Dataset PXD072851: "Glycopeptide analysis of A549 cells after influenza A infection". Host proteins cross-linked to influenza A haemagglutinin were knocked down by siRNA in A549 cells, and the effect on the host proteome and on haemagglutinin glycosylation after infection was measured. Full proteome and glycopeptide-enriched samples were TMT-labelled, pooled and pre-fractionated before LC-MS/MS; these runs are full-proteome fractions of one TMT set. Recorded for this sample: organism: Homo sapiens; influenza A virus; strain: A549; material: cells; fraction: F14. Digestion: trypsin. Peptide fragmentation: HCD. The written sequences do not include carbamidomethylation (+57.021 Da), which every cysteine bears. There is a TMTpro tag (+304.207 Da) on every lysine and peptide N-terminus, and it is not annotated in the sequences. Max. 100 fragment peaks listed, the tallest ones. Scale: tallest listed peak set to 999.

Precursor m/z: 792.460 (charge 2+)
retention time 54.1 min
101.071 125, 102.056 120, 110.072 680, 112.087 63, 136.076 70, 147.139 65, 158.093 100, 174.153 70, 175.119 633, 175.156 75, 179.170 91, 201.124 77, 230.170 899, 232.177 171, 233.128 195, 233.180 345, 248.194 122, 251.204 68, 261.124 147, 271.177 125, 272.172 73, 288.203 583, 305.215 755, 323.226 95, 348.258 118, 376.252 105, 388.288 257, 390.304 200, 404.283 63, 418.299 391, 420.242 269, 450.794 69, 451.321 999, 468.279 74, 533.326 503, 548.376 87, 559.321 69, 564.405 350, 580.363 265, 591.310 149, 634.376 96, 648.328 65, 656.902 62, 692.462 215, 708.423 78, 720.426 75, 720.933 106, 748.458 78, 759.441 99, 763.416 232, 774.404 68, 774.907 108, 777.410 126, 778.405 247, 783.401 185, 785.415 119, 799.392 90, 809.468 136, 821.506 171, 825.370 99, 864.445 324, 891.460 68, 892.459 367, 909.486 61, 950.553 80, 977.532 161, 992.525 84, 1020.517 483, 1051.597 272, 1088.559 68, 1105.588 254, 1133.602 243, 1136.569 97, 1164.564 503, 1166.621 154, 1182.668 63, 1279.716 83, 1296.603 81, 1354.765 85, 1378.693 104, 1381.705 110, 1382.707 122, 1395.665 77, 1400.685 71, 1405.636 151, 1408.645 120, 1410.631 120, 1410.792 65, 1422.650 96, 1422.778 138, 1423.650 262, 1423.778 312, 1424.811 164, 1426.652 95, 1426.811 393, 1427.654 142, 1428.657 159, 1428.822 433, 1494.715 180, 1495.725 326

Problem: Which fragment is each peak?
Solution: 451.321 [y(1)]; 564.405 [y(2)]; 692.462 [y(3)]; 821.506 [y(4)]; 950.553 [y(5)]; 1051.597 [y(6)]; 1166.621 [y(7)]; 418.299 [b(1)]; 533.326 [b(2)]; 634.376 [b(3)]; 763.416 [b(4)]; 892.459 [b(5)]; 1020.517 [b(6)]; 1133.602 [b(7)]; 390.304 [a(1)]; 992.525 [a(6)]; 101.071 [immonium Q]; 102.056 [immonium E]; 305.215 [cleaved tag]

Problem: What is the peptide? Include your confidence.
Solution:
1. LDTEEQLK, 99%

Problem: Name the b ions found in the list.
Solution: b1, b2, b3, b4, b5, b6 and b7.

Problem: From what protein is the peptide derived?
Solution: Polyribonucleotide nucleotidyltransferase 1, mitochondrial (PNPT1, Q8TCS8, Homo sapiens), residues 318 to 325.